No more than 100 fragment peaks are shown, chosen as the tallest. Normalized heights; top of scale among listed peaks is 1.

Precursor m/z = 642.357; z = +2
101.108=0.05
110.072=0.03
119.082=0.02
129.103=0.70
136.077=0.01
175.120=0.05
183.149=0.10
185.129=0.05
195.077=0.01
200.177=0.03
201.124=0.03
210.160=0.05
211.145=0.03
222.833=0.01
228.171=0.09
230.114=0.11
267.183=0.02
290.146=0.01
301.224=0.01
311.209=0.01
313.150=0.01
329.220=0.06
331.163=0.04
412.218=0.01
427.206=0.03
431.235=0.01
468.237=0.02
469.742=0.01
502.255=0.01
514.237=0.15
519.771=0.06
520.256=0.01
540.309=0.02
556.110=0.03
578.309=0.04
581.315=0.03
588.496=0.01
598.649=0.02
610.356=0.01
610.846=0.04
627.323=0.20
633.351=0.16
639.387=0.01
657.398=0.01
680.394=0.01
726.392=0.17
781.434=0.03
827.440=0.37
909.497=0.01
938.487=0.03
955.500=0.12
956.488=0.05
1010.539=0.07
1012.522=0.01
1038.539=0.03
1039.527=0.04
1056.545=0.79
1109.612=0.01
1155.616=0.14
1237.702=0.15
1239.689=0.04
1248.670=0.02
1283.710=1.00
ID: KVTQTVLSHS(+27.99)R
Confidence: good
Cleavages seen: 10 of 10
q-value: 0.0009
Protein: Biotin carboxylase (SMACR_09567, A0A8S8ZG96)
Protein positions: 958-968
Organism: Sordaria macrospora
Observed mass: 1282.699 Da
Assigned peaks: 175.120 is y1 | 290.146 is y2 | 427.206 is y3 | 514.237 is y4 | 627.323 is y5 | 726.392 is y6 | 827.440 is y7 | 955.500 is y8 | 1056.545 is y9 | 1155.616 is y10 | 578.309 is y10++ | 228.171 is b2 | 329.220 is b3 | 657.398 is b6 | 1109.612 is b10 | 469.742 is y8-NH3++ | 1038.539 is y9-H2O | 1039.527 is y9-NH3 | 519.771 is y9-H2O++ | 210.160 is b2-H2O | 211.145 is b2-NH3 | 311.209 is b3-H2O | 639.387 is b6-H2O | 101.108 is a1 | 200.177 is a2 | 301.224 is a3 | 633.351 is precursor-H2O++ | 1283.710 is precursor | 201.124 is int(VT) | 230.114 is int(TQ) | 313.150 is int(TQT-H2O) | 331.163 is int(TQT) | 110.072 is imm H

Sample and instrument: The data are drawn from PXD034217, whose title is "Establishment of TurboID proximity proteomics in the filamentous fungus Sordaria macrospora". organism=Sordaria macrospora. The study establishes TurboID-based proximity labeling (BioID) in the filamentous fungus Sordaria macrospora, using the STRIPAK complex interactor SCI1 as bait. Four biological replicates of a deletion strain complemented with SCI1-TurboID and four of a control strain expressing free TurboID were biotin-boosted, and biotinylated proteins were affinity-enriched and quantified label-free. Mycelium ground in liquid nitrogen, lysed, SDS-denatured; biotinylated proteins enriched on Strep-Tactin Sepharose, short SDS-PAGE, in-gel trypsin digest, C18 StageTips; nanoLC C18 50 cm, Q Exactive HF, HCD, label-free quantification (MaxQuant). The sample: material: mycelium; medium: Sordaria Westergaard's medium with 50 nM biotin and 40 mg/L arginine; time: 4 days growth; treatment: biotin boost 10 µM, 30 min; extract: biotin affinity purification (Strep-Tactin). Cleaved with trypsin. The mass spectrometer was Q Exactive HF. Peaks come from MaxQuant's processed lists, in which most multiply charged fragments are given as 1+.